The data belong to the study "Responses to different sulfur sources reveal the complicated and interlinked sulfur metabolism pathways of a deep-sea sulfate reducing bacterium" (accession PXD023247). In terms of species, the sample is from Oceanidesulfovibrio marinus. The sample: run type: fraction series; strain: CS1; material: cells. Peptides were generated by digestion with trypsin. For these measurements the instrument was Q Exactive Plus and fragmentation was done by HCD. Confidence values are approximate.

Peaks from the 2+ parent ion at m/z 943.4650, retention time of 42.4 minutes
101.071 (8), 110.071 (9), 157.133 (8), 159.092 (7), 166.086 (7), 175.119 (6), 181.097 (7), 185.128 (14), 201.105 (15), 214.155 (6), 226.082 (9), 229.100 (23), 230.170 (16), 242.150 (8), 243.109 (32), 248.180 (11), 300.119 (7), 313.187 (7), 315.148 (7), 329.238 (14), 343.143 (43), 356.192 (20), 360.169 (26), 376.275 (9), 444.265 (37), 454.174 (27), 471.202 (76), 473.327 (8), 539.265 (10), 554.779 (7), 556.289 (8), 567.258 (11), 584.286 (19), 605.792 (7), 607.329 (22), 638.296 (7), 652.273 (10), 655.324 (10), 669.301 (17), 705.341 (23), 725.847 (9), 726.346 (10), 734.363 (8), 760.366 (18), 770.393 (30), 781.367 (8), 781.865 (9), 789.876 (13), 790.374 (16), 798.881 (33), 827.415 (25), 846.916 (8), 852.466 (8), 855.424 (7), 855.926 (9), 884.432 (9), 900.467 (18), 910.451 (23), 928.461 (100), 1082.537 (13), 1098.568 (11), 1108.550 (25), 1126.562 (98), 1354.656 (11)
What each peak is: 928.461 is b6, 1126.562 is b8, 471.202 is int. PMNQ, 343.143 is int. PMN, 444.265 is b2, 770.393 is b4, 827.415 is b5, 1108.550 is b8-H2O, 910.451 is b6-H2O, 607.329 is b3, 356.192 is int. NQL, 584.286 is int. PMNQL, 760.366 is y7, 900.467 is a6, 669.301 is int. PTPMNQ, 230.170 is cleaved tag, 329.238 is b1, 1354.656 is b10, 1098.568 is a8, 655.324 is int. PMNQLA, 101.071 is imm Q, 313.187 is int. QLA
Match: [TMT6plex]-VDYYGTPTPMNQLAS
Match probability: 99%
Close rivals: none close
Chemical formula: C81[13C]4H129N18[15N]O27S; Share of listed intensity explained: 57%; Protein: Ribosome-recycling factor (frr, A0A6P1ZM55); Residues: 41-55; Measured neutral mass: 1884.915 Da; Peptide ends: one end was not made by the enzyme; Residues whose order the peaks leave open: P7-T8, P9-M10, N11-S15